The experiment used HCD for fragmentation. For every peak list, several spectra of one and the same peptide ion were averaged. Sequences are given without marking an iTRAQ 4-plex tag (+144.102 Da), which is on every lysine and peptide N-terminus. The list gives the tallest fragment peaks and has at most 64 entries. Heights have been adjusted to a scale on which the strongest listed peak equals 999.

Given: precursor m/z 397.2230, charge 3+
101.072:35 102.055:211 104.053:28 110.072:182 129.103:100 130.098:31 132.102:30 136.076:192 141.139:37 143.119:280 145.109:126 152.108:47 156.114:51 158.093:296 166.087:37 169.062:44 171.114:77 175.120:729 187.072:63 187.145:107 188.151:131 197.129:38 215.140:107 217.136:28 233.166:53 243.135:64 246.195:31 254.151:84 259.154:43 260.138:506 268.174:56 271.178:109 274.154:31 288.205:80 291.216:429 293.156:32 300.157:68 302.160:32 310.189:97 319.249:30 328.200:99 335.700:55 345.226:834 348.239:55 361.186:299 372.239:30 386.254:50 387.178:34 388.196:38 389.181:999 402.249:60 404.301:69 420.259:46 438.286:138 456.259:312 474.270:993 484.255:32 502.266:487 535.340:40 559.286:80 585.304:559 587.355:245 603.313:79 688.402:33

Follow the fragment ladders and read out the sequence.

From precursor m/z 397.2230 and charge 3+, the neutral mass comes to 1188.647 Da.

y ladder, starting at 19.018 for water plus a proton, read from the C-terminus:
y1 175.120: +156.102 = R
y2 288.205: +113.085 = L/I
y3 345.226: +57.021 = G
y4 474.270: +129.044 = E
y5 587.355: +113.085 = L/I
y6 688.402: +101.047 = T
Beyond the last y ion, up to the whole peptide (MH+): 501.25 = a gap that this step does not resolve

The b series goes from the N-terminus, and its starting value is a proton (1.007):
b1 260.138: +259.131 = D with the terminal +144.10
b2 389.181: +129.043 = E
b3 502.266: +113.085 = L/I
b4 603.313: +101.047 = T

Sequence matched: DELTLEGIR (theoretical mass 1188.647 Da). Telling L from I takes more than these masses.

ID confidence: 99%
Peak labels: b2 389.181 | y4 474.270 | y3 345.226 | y1 175.120 | b4-H2O 585.304 | b1 260.138 | b3 502.266 | y4-H2O 456.259 | a2 361.186 | y1-NH3 158.093 | int. GI-CO 143.119 | y5 587.355 | immonium E 102.055 | cleaved tag 145.109 | y2-NH3 271.178 | int. LT-CO 187.145 | int. LT 215.140 | y3-NH3 328.200 | y2 288.205 | b4 603.313 | int. GI 171.114 | int. LEG 300.157 | int. EL 243.135 | int. EG 187.072 | y6-H2O++ 335.700 | int. EG-H2O 169.062 | int. LT-H2O 197.129 | y6 688.402 | b3-H2O 484.255